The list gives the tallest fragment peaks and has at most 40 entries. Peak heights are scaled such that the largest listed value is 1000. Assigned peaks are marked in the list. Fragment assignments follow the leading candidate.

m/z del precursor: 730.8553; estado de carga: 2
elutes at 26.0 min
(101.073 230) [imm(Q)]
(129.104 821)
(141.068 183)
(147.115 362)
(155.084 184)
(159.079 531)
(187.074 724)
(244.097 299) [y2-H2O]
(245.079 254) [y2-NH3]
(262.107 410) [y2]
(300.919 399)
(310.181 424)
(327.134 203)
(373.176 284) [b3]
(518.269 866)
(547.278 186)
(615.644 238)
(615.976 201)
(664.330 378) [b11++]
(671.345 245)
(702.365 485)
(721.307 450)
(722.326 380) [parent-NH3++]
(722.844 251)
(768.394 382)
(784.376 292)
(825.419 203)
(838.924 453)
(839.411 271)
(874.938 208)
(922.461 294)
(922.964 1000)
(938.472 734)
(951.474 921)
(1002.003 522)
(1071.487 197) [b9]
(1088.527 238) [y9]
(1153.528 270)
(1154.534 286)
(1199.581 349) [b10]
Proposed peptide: KDEPIQ(deam)EETKQD (50%)
Precursor neutral mass: 1459.696 Da

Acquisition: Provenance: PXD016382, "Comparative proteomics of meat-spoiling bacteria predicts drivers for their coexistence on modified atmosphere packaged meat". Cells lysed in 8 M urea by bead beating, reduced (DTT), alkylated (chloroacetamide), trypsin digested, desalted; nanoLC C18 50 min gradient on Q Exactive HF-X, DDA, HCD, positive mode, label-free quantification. Recorded for this sample: material: bacterial cells; medium: meat simulation medium; time: exponential growth phase. The peptides come from proteins digested with trypsin. Run on Q Exactive HF-X, fragmented with HCD.